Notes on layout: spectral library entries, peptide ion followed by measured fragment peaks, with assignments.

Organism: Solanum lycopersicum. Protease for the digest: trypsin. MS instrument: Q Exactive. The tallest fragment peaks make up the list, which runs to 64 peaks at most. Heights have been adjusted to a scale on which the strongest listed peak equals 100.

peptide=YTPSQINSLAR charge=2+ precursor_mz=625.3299
115.087 5
120.081 2
129.103 5
130.086 3
136.076 30 imm Y
143.082 5
147.112 6
157.097 15 internal-PS-CO
167.081 2 internal-PS-H2O
175.088 4
175.119 12 y1
181.097 2 internal-TP-H2O
185.092 16 internal-PS
189.069 3
192.102 42
199.108 2 internal-TP
202.087 6
216.098 5 internal-SQ
237.123 38 a2
244.093 2
246.156 5 y2
260.106 3
260.195 5
265.118 14 b2
295.140 14 internal-PSQ-H2O
313.150 16 internal-PSQ
331.142 2
359.240 3 y3
375.224 2
392.228 7 y7-H2O 2+
398.241 2
426.237 4 internal-PSQI
446.273 10 y4
484.271 5 y9-H2O 2+
484.763 7 y9-NH3 2+
490.263 3
493.275 46 y9 2+
540.277 2 internal-PSQIN
543.291 4 y5-NH3
560.316 37 y5
673.399 40 y6
717.380 2
718.383 3
784.434 8 y7-NH3
801.458 37 y7
846.427 3
847.429 5
870.479 6 y8-H2O
871.465 8 y8-NH3
888.489 71 y8
890.415 4
896.423 3
898.480 6
917.459 2
918.469 4
967.530 5 y9-H2O
968.512 5 y9-NH3
974.479 6
975.482 17
985.543 100 y9
1024.426 2
1064.492 3
1106.529 3
1151.512 2
Conf.: secure

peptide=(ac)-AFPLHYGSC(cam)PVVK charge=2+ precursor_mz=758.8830
110.072 57 imm H
120.081 100 imm F
129.102 49 y1-H2O
130.086 27 y1-NH3
136.075 14 imm Y
147.113 46 y1
169.134 42
175.119 11
183.150 14
225.930 9
225.950 12
246.181 14 y2
261.123 12 b2
273.134 11
299.063 26
348.203 14 internal-PLH
358.177 31 b3
359.029 10
415.036 8
442.304 32 y4
492.246 9
523.755 50 y9 2+
524.265 14
580.319 16
608.326 13 b5
628.829 46 y11 2+
642.340 9
689.363 9 y6
724.341 9
746.387 44 y7
909.453 78 y8
984.468 11
1046.514 39 y9
1047.500 16
1057.457 15 b9-H2O
1075.467 37 b9
1159.598 15 y10
1256.654 14 y11
1271.597 15 b11
Conf.: secure